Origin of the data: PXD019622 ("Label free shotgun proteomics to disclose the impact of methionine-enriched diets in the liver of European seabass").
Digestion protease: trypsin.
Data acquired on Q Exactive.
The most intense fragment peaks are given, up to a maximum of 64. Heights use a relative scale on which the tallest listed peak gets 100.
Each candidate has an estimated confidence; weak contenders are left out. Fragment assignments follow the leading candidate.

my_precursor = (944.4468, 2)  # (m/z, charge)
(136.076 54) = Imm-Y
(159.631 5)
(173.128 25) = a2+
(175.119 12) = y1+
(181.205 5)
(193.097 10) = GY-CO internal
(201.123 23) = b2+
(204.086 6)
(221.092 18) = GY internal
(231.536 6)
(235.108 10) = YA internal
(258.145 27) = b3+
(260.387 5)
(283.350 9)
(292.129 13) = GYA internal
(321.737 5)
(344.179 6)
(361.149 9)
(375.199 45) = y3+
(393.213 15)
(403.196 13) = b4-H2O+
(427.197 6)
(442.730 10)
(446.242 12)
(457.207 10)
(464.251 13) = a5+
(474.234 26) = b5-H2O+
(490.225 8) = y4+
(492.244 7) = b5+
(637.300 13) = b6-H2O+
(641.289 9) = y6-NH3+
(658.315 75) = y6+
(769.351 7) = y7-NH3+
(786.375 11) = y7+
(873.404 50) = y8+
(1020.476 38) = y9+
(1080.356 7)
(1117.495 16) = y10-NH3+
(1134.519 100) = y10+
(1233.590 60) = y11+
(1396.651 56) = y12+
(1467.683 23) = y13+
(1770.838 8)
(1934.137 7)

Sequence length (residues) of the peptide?
17 residues long.

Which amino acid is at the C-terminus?
R, arginine.

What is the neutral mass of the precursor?
Neutral mass: 1886.879 Da; formula: (m/z − 1.00728) × 2.

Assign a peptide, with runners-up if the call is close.
SLGYAYVNFSQPADAER
Probability: 0.99

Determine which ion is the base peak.
The signal at m/z 1134.519 is annotated y10+: the last 10 residues (NFSQPADAER), charge 1+.

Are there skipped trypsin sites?
No missed cleavages.